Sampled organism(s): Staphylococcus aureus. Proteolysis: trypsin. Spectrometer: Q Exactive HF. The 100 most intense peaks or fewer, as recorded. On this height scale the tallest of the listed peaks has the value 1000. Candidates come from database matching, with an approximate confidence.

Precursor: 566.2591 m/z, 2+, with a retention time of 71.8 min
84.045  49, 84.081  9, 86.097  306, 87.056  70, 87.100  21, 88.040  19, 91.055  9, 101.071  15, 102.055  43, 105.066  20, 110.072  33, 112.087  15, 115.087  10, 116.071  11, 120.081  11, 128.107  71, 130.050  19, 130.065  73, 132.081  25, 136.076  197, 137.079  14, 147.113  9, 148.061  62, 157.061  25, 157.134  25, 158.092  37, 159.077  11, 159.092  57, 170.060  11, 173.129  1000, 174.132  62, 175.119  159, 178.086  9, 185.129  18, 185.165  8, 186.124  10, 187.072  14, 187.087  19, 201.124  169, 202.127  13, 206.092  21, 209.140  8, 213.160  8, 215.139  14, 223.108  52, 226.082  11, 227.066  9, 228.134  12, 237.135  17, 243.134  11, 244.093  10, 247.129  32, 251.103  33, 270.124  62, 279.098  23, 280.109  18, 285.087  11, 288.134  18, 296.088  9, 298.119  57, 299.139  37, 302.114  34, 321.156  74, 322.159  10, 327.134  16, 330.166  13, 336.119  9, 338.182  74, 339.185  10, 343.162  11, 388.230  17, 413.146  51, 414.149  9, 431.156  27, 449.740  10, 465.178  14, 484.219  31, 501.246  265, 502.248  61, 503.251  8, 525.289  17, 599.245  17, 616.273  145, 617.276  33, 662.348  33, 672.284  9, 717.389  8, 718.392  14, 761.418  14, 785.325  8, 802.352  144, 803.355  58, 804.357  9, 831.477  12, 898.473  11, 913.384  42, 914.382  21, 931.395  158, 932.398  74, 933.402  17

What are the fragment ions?
y1 +R at 175.119 | y2 +Y at 338.182 | y3 +Y at 501.246 | y4 +D at 616.273 | y5 +W at 802.352 | y6 +E at 931.395 | b2 +SI at 201.124 | b3 +E at 330.166 | y1-NH3 at 158.092 | y2-NH3 at 321.156 | y3-NH3 at 484.219 | y4-NH3 at 599.245 | y5-NH3 at 785.325 | y6-H2O at 913.384 | a2 at 173.129 | IE-CO internal at 215.139 | IE internal at 243.134 | DY-CO internal at 251.103 | DY internal at 279.098 | YY-CO internal at 299.139 | WD internal at 302.114 | YY internal at 327.134 | EWD-H2O internal at 413.146 | EWD internal at 431.156 | WDY internal at 465.178 | Imm-E-H2O at 84.045 | Imm-L/I at 86.097 | Imm-D at 88.040 | Imm-E at 102.055 | Imm-R-NH3 at 112.087 | Imm-Y at 136.076 | Imm-W at 159.092 | Imm-L/I isotope at 87.100 | Imm-Y isotope at 137.079 | a2 isotope at 174.132 | b2 isotope at 202.127 | y2-NH3 isotope at 322.159 | y2 isotope at 339.185 | EWD-H2O internal isotope at 414.149 | y3 isotope at 502.248 | y3 2nd isotope at 503.251 | y4 isotope at 617.276 | y5 isotope at 803.355 | y5 2nd isotope at 804.357 | y6-H2O isotope at 914.382 | y6 isotope at 932.398 | y6 2nd isotope at 933.402

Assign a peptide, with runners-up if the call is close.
{"SIEWDYYR": "very high"}

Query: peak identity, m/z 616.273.
At m/z 616.273 the ion is y4, which denotes the last 4 residues (DYYR), charge 1+.